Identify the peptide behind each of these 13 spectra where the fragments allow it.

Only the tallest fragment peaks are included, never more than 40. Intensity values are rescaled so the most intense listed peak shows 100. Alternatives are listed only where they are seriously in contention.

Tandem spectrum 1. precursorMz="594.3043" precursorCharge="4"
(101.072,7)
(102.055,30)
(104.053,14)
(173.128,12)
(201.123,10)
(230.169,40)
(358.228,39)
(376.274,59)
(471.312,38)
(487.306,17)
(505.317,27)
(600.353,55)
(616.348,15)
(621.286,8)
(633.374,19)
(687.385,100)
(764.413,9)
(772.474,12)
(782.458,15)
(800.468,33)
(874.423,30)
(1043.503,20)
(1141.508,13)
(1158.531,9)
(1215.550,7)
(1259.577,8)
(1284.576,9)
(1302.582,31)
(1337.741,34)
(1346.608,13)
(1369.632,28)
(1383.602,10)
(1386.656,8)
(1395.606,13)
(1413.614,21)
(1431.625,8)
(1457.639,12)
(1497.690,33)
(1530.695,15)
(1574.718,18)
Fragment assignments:
376.274	y1 +K[+229.1629]
505.317	y2 +E
633.374	y3 +Q
764.413	y4 +M
1158.531	y7 +D[+37.9559]QL
1259.577	y8 +T
1346.608	y9 +S
1574.718	y11 +VE
358.228	b1 +[+229.1629]-Q
471.312	b2 +L
600.353	b3 +E
687.385	b4 +S
800.468	b5 +L
1369.632	b10
1497.690	b11 +Q
487.306	y2-H2O
616.348	y3-NH3
1141.508	y7-NH3
621.286	y8-H2O^2
1457.639	y10-H2O
782.458	b5-H2O
772.474	a5
173.128	int. SL-CO
201.123	int. SL
101.072	Imm-Q
102.055	Imm-E
104.053	Imm-M
230.169	whole tag
Candidate: [+229.1629]-QLESLVESTDQLMQEK[+229.1629] + a potassium ion in place of a proton (+37.956 Da) (site open)
P(correct): 90%
Alternatives: none in contention

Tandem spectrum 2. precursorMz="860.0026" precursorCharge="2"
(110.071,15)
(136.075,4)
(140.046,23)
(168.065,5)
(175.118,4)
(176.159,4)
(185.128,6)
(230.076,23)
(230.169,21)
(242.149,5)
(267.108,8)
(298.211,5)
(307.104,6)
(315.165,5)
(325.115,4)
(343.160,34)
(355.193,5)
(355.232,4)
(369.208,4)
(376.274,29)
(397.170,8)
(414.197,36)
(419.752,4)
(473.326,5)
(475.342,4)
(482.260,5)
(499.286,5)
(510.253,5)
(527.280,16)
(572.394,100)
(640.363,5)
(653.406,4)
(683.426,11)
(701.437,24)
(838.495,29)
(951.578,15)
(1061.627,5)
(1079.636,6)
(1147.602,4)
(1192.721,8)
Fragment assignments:
376.274	y1 +K[+229.1629]
475.342	y2 +V
572.394	y3 +P
701.437	y4 +E
838.495	y5 +H
951.578	y6 +L
1079.636	y7 +Q
1192.721	y8 +L
653.406	y9^2 +L
230.076	b2 +ND
343.160	b3 +I
414.197	b4 +A
527.280	b5 +L
640.363	b6 +L
1147.602	b10
683.426	y4-H2O
1061.627	y7-H2O
397.170	b4-NH3
510.253	b5-NH3
315.165	a3
499.286	a5
185.128	int. IA
242.149	int. LQ
267.108	int. HE
298.211	int. IAL
355.232	int. LLQ
110.071	Imm-H
230.169	whole tag
Candidate: NDIALLQLHEPVK[+229.1629]
P(correct): 99%
Alternatives: none in contention
Calculated mass: 1717.9930 Da

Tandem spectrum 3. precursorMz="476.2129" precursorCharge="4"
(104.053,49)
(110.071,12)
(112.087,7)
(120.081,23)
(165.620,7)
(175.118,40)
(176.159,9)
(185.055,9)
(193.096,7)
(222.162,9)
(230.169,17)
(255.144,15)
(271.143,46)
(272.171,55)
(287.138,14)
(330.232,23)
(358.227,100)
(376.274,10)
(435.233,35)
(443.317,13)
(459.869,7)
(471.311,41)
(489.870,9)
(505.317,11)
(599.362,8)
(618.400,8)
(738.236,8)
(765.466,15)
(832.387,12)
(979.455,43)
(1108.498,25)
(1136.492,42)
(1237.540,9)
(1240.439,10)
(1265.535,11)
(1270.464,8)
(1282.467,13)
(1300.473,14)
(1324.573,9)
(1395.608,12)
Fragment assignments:
175.118	y1 +R
272.171	y2 +P
435.233	y3 +Y
1300.473	y10
358.227	b1 +[+229.1629]-Q
471.311	b2 +I
1136.492	b7
1265.535	b8 +E
255.144	y2-NH3
1282.467	y10-H2O
330.232	a1
443.317	a2
1108.498	a7
1237.540	a8
104.053	Imm-M
112.087	Imm-R-NH3
120.081	Imm-F
230.169	whole tag
Candidate: [+229.1629]-QIMGYFEESDYPR plus a calcium ion in place of two protons (+37.947 Da), site not determined
P(correct): 90%
Alternatives: none in contention

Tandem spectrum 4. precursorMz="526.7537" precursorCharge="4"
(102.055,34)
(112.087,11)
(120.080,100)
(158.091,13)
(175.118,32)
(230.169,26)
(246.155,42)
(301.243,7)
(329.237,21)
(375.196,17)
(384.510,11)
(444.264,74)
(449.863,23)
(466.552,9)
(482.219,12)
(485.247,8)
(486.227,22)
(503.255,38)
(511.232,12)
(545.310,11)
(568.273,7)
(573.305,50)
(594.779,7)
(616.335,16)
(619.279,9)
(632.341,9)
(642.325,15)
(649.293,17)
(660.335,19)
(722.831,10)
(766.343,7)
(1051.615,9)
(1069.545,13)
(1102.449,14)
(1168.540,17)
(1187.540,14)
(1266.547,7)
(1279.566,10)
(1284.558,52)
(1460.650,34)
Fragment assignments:
175.118	y1 +R
246.155	y2 +A
375.196	y3 +E
503.255	y4 +Q
616.335	y5 +L
649.293	y10^2
722.831	y11^2 +F
766.343	y12^2 +S
329.237	b1 +[+229.1629]-V
444.264	b2 +D
573.305	b3 +E
660.335	b4 +S
1102.449	b7 +FE[+37.9559]Q
158.091	y1-NH3
485.247	y4-H2O
486.227	y4-NH3
1279.566	y10-H2O
642.325	b4-H2O
301.243	a1
545.310	a3
632.341	a4
102.055	Imm-E
112.087	Imm-R-NH3
120.080	Imm-F
230.169	whole tag
Candidate: [+229.1629]-VDESFEQLC[+57.0215]LLQEAR plus a potassium ion in place of a proton (+37.956 Da), site not determined
P(correct): 90%
Alternatives: none in contention

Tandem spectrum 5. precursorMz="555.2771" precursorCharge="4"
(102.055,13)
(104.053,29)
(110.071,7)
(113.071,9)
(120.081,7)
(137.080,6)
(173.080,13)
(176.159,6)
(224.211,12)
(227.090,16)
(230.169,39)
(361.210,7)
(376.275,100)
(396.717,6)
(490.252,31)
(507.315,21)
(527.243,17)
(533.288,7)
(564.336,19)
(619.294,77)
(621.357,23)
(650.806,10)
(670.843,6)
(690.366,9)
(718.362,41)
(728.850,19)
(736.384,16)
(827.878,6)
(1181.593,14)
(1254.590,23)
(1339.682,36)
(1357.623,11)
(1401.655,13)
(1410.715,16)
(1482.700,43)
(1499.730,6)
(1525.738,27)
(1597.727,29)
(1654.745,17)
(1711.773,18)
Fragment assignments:
376.275	y1 +K[+229.1629]
507.315	y2 +M
564.336	y3 +G
621.357	y4 +G
736.384	y5 +D
650.806	y10^2
1401.655	y11 +T
361.210	b1 +[+229.1629]-M
490.252	b2 +E
619.294	b3 +E
718.362	b4 +V
1482.700	b11
1597.727	b12 +D
1654.745	b13 +G
1711.773	b14 +G
690.366	a4
102.055	Imm-E
104.053	Imm-M
230.169	whole tag
Candidate: [+229.1629]-MEEVVTGLQIDDGGMK[+229.1629] with a potassium ion in place of a proton (+37.956 Da); the site is not settled
P(correct): 90%
Alternatives: none in contention

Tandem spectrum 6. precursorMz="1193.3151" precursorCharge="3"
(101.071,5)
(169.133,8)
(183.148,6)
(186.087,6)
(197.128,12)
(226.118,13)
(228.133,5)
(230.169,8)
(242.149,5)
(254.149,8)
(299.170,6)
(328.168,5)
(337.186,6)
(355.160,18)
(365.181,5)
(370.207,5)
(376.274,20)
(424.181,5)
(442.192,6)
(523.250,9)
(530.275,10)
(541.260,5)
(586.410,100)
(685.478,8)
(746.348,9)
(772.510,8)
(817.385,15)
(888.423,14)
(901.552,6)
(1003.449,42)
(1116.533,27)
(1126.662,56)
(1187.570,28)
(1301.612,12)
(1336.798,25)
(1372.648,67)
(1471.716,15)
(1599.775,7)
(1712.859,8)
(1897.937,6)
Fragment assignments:
376.274	y1 +K[+229.1629]
586.410	y3 +PI
685.478	y4 +V
772.510	y5 +S
901.552	y6 +E
1126.662	y8 +PQ
1336.798	y10 +PI
530.275	b3 +[+229.1629]-QGD
746.348	b5 +SE
817.385	b6 +A
888.423	b7 +A
1003.449	b8 +D
1116.533	b9 +L
1187.570	b10 +A
1301.612	b11 +N
1372.648	b12 +A
1471.716	b13 +V
1599.775	b14 +Q
1712.859	b15 +L
1897.937	b17 +QG
169.133	int. PV-CO
186.087	int. AN
197.128	int. PV
226.118	int. PQ
228.133	int. VQ
242.149	int. QL
254.149	int. GPV
299.170	int. LAN
355.160	int. PQE
370.207	int. QLQ
442.192	int. PQES
541.260	int. PQESV
101.071	Imm-Q
230.169	whole tag
Candidate: [+229.1629]-QGDSEAADLANAVQLQGPVM[+15.9949]PIPQESVPIK[+229.1629] as its M+1 isotope
P(correct): 60%
Alternatives: [+229.1629]-QGDSEAADLANAVQLQGP[+15.9949]VMPIPQESVPIK[+229.1629] as its M+1 isotope, 30%
Same sequence; the site is what is uncertain.

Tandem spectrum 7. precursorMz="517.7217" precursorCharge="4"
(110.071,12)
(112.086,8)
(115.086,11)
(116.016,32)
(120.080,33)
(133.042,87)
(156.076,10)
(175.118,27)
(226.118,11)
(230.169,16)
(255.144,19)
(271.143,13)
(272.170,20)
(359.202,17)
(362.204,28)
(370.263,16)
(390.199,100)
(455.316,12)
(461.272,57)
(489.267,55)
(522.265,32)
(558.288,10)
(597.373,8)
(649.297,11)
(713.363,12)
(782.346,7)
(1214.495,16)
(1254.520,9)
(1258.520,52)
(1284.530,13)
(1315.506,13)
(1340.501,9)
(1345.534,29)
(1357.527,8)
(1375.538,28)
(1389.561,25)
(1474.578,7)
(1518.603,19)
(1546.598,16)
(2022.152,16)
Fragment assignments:
175.118	y1 +R
272.170	y2 +P
359.202	y3 +S
522.265	y4 +Y
390.199	b1 +[+229.1629]-C[+57.0215]
489.267	b2 +V
649.297	b3 +C[+57.0215]
1546.598	b10
255.144	y2-NH3
362.204	a1
461.272	a2
1518.603	a10
226.118	int. PQ
112.086	Imm-R-NH3
133.042	Imm-C(cam)
230.169	whole tag
Candidate: [+229.1629]-C[+57.0215]VC[+57.0215]PQIC[+57.0215]TMEYSPR plus a calcium ion in place of two protons (+37.947 Da), site not determined
P(correct): 90%
Alternatives: none in contention

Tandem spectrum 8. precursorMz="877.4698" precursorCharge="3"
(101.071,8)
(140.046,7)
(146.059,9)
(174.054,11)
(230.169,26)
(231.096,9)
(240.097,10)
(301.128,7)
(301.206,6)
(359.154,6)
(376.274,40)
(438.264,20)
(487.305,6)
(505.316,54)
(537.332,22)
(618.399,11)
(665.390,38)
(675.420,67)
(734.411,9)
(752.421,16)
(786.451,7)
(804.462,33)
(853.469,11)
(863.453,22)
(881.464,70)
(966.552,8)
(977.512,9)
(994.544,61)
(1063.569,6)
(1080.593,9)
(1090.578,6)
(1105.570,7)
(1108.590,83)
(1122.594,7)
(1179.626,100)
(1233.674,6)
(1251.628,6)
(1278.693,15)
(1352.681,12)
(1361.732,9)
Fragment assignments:
376.274	y1 +K[+229.1629]
505.316	y2 +E
618.399	y3 +I
675.420	y4 +G
804.462	y5 +E
1122.594	y7 +QW[+3.9949]
1251.628	y8 +E
1352.681	y9 +T
301.206	b1 +[+229.1629]-A
438.264	b2 +H
537.332	b3 +V
665.390	b4 +Q
752.421	b5 +S
881.464	b6 +E
994.544	b7 +L
1108.590	b8 +N
1179.626	b9 +A
1278.693	b10 +V
487.305	y2-H2O
786.451	y5-H2O
1105.570	y7-NH3
734.411	b5-H2O
863.453	b6-H2O
977.512	b7-NH3
1090.578	b8-H2O
1361.732	b11-H2O
853.469	a6
966.552	a7
1080.593	a8
231.096	int. TE
359.154	int. TEQ
101.071	Imm-Q
230.169	whole tag
Candidate: [+229.1629]-AHVQSELNAVTEQW[+3.9949]EGIEK[+229.1629]
P(correct): 90%
Alternatives: none in contention
Calculated mass: 2629.3753 Da

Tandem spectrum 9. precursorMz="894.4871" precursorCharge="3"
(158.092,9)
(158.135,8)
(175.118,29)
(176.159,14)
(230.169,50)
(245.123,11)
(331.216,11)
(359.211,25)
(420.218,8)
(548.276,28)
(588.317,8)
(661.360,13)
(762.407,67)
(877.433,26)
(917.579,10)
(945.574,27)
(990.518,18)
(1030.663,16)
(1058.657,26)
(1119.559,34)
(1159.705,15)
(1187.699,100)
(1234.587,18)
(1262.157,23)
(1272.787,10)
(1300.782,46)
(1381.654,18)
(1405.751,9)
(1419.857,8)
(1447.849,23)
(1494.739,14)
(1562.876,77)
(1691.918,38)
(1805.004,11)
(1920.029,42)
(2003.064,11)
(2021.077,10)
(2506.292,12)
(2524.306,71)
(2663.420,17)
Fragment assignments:
175.118	y1 +R
420.218	y4 +SAS
548.276	y6 +GA
661.360	y7 +L
762.407	y8 +T
877.433	y9 +D
990.518	y10 +L
1119.559	y11 +E
1234.587	y12 +D
1381.654	y13 +F
1494.739	y14 +L
359.211	b1 +[+229.1629]-E
588.317	b3 +TQ
945.574	b4 +K[+229.1629]
1058.657	b5 +L
1187.699	b6 +E
1300.782	b7 +L
1447.849	b8 +F
1562.876	b9 +D
1691.918	b10 +E
1805.004	b11 +L
1920.029	b12 +D
2021.077	b13 +T
158.092	y1-NH3
245.123	y2-NH3
2003.064	b13-H2O
331.216	a1
917.579	a4
1030.663	a5
1159.705	a6
1272.787	a7
1419.857	a8
230.169	whole tag
Candidate: [+229.1629]-ETQK[+229.1629]LELFDELDTLGASASR
P(correct): 99%
Alternatives: none in contention
Calculated mass: 2680.4325 Da

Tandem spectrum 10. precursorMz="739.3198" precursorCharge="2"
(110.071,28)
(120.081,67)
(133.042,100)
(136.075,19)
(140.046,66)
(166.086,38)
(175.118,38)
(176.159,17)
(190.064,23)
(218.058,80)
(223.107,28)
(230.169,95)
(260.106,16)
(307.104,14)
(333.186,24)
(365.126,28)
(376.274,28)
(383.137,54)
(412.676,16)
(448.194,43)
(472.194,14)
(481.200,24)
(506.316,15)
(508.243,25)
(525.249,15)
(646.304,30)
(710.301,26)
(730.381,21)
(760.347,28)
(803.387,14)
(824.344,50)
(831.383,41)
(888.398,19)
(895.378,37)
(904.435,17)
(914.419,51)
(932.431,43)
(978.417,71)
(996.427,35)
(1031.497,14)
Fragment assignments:
166.086	y1 +F
223.107	y2 +G
383.137	y3 +C[+57.0215]
508.243	b2 +[+229.1629]-MM[+15.9949]
710.301	b4 +SD
824.344	b5 +N
895.378	b6 +A
996.427	b7 +T
365.126	y3-H2O
646.304	b4-CH4SO
760.347	b5-CH4SO
831.383	b6-CH4SO
932.431	b7-CH4SO
978.417	b7-H2O
1031.497	b8-CH4SO
120.081	Imm-F
133.042	Imm-C(cam)
230.169	whole tag
Candidate: [+229.1629]-MM[+15.9949]SDNATVC[+57.0215]GF
P(correct): 50%
Alternatives: [+229.1629]-M[+15.9949]MSDNATVC[+57.0215]GF, 45%
Same sequence; the site is what is uncertain.

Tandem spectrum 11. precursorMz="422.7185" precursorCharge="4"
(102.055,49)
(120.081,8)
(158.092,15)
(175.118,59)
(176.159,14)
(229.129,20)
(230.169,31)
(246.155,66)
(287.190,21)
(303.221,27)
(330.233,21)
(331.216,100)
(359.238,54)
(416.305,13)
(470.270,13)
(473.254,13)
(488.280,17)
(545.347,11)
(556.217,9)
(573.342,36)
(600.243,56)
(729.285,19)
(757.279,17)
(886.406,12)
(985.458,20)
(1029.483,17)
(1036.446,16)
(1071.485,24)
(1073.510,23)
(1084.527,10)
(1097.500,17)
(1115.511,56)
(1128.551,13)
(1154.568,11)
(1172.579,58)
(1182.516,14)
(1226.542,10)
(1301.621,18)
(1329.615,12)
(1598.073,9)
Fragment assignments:
175.118	y1 +R
246.155	y2 +A
359.238	y3 +I
1115.511	y10
331.216	b1 +[+229.1629]-T
573.342	b3 +LE
1329.615	b10
158.092	y1-NH3
229.129	y2-NH3
1097.500	y10-H2O
1226.542	y11-H2O
303.221	a1
416.305	a2
545.347	a3
1301.621	a10
102.055	Imm-E
120.081	Imm-F
230.169	whole tag
Candidate: [+229.1629]-TLEGQTGFVEIAR plus a calcium ion in place of two protons (+37.947 Da), site not determined
P(correct): 40%
Alternatives: anything else, 60%

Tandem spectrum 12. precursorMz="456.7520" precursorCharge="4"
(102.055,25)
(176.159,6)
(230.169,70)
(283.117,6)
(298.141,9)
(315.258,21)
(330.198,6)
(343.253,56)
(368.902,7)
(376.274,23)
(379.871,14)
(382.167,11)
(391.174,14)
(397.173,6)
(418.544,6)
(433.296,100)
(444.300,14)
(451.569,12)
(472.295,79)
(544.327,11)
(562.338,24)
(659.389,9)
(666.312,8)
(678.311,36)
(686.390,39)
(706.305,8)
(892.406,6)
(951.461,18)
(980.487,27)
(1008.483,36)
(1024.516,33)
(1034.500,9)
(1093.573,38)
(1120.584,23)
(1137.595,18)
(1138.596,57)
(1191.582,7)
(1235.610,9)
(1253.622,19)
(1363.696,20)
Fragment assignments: none
Candidate: no peptide assigned

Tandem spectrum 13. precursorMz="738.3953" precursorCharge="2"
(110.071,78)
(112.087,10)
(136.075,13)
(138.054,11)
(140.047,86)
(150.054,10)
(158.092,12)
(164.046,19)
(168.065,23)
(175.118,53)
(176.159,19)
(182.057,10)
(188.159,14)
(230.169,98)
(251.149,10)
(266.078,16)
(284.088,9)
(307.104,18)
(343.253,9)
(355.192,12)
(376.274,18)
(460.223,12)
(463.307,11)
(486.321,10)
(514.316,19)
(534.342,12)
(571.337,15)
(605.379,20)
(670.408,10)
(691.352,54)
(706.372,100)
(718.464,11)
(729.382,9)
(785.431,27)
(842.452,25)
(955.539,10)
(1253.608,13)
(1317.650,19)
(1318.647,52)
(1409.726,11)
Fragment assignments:
175.118	y1 +R
691.352	y6
514.316	b4
571.337	b5 +G
670.408	b6 +V
785.431	b7 +N[+0.9840]
842.452	b8 +G
955.539	b9 +L
158.092	y1-NH3
486.321	a4
729.382	prec-H2O^2
460.223	int. LQSM
112.087	Imm-R-NH3
230.169	whole tag
Candidate: [+229.1629]-GGGIGVN[+0.9840]GLQSMR
P(correct): 99%
Alternatives: none in contention
Calculated mass: 1474.7765 Da

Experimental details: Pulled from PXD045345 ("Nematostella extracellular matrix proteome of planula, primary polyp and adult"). The analysed material came from Nematostella vectensis. Proteolysis was carried out with trypsin. The peptides were measured on Q Exactive.